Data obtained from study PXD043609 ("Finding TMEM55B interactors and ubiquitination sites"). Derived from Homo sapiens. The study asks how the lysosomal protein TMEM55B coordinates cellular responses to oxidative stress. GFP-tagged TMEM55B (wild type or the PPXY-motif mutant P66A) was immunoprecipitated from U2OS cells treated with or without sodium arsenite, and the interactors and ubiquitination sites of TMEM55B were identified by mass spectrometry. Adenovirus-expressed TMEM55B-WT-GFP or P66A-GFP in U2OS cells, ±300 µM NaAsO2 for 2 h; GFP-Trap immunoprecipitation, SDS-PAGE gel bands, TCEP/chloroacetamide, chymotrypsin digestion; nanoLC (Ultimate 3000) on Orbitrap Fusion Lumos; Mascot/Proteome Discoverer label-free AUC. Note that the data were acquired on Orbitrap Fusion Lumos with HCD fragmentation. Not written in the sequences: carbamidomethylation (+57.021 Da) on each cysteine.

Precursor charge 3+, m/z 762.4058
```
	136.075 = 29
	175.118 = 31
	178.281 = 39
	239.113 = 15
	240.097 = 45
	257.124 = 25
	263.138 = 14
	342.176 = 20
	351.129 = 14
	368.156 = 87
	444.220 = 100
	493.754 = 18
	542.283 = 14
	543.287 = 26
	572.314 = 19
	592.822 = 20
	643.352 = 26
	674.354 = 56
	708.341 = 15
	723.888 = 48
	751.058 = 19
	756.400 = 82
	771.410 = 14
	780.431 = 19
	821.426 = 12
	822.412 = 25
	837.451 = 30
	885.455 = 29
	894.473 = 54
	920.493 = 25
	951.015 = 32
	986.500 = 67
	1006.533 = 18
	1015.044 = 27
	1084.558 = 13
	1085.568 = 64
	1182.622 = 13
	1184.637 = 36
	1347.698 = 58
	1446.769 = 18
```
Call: QQQLNNLVYVVTNQAKPGDR
Posterior probability: 99%
PTMs: none
Chemical formula: C98H161N31O32
Calculated mass: 2284.1924 Da
Bond coverage: 16 of 19
From protein: Glutathione S-transferase C-terminal domain-containing protein (GSTCD, Q8NEC7)
Location: 425-444
Protein's organism: Homo sapiens
Peaks accounted for:
m/z 444.220: y4
m/z 368.156: b3-NH3
m/z 756.400: parent-H2O 3+
m/z 986.500: y9
m/z 1085.568: y10
m/z 1347.698: y12
m/z 674.354: y12 2+
m/z 894.473: y16 2+
m/z 723.888: y13 2+
m/z 240.097: b2-NH3
m/z 1184.637: y11
m/z 951.015: y17 2+
m/z 175.118: y1
m/z 837.451: y15 2+
m/z 136.075: imm(Y)
m/z 885.455: y8
m/z 1015.044: y18 2+
m/z 543.287: y10 2+
m/z 643.352: y6
m/z 257.124: b2
m/z 822.412: b7-NH3
m/z 920.493: b8-H2O
m/z 592.822: y11 2+
m/z 342.176: internal LNN
m/z 572.314: y5
m/z 780.431: y14 2+
m/z 1006.533: y18-NH3 2+
m/z 493.754: y9 2+
m/z 1446.769: y13
m/z 708.341: b6-H2O
m/z 239.113: b2-H2O
m/z 771.410: y7
m/z 263.138: internal VY
m/z 1182.622: b10-H2O
m/z 821.426: b7-H2O